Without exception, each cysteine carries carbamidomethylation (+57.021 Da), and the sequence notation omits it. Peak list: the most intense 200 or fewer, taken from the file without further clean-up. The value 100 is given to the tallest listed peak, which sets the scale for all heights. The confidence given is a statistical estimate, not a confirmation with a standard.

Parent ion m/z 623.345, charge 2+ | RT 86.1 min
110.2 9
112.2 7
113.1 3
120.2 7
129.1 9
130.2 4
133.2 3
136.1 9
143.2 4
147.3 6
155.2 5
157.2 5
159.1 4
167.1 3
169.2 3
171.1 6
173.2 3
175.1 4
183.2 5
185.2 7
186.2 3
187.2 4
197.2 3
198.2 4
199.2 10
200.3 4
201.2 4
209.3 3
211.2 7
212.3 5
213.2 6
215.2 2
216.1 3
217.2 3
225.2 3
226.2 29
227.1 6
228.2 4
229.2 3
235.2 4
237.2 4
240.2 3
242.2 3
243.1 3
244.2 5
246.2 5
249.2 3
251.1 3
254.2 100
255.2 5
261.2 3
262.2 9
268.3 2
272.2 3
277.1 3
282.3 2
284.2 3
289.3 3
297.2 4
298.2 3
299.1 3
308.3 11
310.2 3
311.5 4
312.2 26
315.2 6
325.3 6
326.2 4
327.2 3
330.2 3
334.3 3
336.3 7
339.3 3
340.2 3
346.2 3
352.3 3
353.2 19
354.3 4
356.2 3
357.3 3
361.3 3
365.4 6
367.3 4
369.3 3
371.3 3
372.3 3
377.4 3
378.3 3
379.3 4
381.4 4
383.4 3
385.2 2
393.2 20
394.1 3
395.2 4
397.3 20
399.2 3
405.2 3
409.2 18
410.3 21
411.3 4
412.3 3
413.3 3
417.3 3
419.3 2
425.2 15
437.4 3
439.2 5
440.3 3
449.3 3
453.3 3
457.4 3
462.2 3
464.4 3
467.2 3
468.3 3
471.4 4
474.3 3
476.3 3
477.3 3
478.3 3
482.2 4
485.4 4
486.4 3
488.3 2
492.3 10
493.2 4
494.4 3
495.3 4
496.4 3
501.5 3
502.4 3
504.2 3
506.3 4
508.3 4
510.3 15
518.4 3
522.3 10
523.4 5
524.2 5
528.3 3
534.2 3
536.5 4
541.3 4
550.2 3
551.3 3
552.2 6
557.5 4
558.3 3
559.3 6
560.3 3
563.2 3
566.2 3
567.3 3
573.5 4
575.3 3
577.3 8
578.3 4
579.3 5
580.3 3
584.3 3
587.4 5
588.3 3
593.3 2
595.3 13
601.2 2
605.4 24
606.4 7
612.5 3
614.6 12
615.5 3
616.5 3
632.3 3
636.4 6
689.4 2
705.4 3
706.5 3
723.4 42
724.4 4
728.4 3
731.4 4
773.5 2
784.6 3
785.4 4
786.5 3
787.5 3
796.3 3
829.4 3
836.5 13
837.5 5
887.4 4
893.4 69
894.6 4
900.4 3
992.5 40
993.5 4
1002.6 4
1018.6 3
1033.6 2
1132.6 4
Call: [Delta:H(2)C(2)]-LNVGISNIFDK (prob. 60%)
Precursor neutral mass: 1244.675 Da
Assignments: immonium F = 120.2; y(1)-H2O = 129.1; a(2) = 226.2; b(2) = 254.2; y(2) = 262.2; a(3) = 325.3; b(3)-NH3 = 336.3; b(3) = 353.2; b(3) 13C = 354.3; b(4)-NH3 = 393.2; b(4)-NH3 13C = 394.1; y(3) = 409.2; b(4) = 410.3; b(4) 13C = 411.3; b(5)-NH3 = 506.3; y(4) = 522.3; precursor-H2O^2+ = 614.6; y(6)-H2O = 705.4; y(6) = 723.4; y(7) = 836.5; y(8) = 893.4; y(8) 13C = 894.6; y(9) = 992.5; y(9) 13C = 993.5

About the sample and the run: Experimental condition: organism: Salmonella enterica serovar Typhimurium; material: cells; medium: M9CA medium with glucose. Protein digestion was performed with trypsin. Which instrument? Orbitrap Fusion Lumos. The fragment scans are low resolution (about ±0.5 m/z).